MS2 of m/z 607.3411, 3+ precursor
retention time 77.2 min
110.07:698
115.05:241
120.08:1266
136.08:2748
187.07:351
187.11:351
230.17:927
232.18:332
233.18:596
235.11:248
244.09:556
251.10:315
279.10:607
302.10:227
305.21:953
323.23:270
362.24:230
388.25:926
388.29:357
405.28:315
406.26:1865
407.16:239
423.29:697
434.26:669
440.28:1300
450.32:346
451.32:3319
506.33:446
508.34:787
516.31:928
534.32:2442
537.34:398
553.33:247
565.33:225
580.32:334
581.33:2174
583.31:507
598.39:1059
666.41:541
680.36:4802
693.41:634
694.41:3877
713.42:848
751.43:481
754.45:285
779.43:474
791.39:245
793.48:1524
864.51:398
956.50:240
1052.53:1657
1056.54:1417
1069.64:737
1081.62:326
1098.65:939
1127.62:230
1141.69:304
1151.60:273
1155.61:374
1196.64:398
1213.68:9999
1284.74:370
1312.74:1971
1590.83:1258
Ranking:
1. [+304.2071]-EFLVAGGEDFK[+304.2071], almost certain, 99%
Modifications: a TMTpro tag on the N-terminus and a TMTpro tag on K11; Elemental formula: C72[13C]14H132N14[15N]4O24; Calculated monoisotopic mass: 1819.0013 Da; Error: +0.1 ppm; Intensity explained: 30%; Cleavages seen: 8 of 10; Protein's organism: Rattus norvegicus; Neutral mass: 1819.001 Da; Order taken from the database: G6-E8
Fragment matches:
- 120.08: F immonium
- 244.09: int(GGE)
- 302.10: int(GED)
- 305.21: intact tag
- 406.26: a1
- 434.26: b1
- 451.32: y1
- 553.33: a2
- 581.33: b2
- 598.39: y2
- 666.41: a3
- 694.41: b3
- 713.42: y3
- 793.48: b4
- 864.51: b5
- 956.50: y6

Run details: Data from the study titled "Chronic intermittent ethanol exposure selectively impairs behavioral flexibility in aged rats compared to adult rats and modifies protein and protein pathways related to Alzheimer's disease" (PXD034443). Biological source: Rattus norvegicus. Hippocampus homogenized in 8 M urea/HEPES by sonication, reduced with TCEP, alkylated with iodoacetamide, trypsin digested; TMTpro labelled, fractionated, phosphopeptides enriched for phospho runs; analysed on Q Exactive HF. Conditions of this sample: material: hippocampus; time: aged (70 weeks old at start); tmt mix: ethanol gavage and water gavage rats; fraction: 1. Digestion: trypsin. MS used: Q Exactive HF.